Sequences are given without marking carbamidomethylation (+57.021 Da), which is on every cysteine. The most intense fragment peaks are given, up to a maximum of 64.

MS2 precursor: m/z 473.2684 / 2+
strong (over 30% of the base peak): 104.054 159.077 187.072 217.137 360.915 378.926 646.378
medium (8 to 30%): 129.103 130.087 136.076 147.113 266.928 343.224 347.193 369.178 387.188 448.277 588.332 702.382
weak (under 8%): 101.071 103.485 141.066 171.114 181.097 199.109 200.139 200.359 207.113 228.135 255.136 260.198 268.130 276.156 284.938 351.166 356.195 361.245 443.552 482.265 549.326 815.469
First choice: DALPTSTIK
Confidence: 70%
Alternative assignments: DAIPTSTIK - 25%
Leucine and isoleucine cannot be told apart here.
Observed mass: 944.522 Da
Explained peaks for the first candidate:
- y(1)-H2O, 129.10
- y(1)-NH3, 130.09
- y(1), 147.11
- a(2), 159.08
- b(2), 187.07
- y(2), 260.20
- y(3), 361.25
- internal PTST, 387.19
- y(4), 448.28
- y(5), 549.33
- y(6), 646.38

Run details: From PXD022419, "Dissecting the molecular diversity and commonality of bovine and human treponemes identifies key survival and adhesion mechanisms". Conditions of this sample: material: cell pellet. The protein sample was treated with trypsin for digestion. Analysis was carried out on Q Exactive.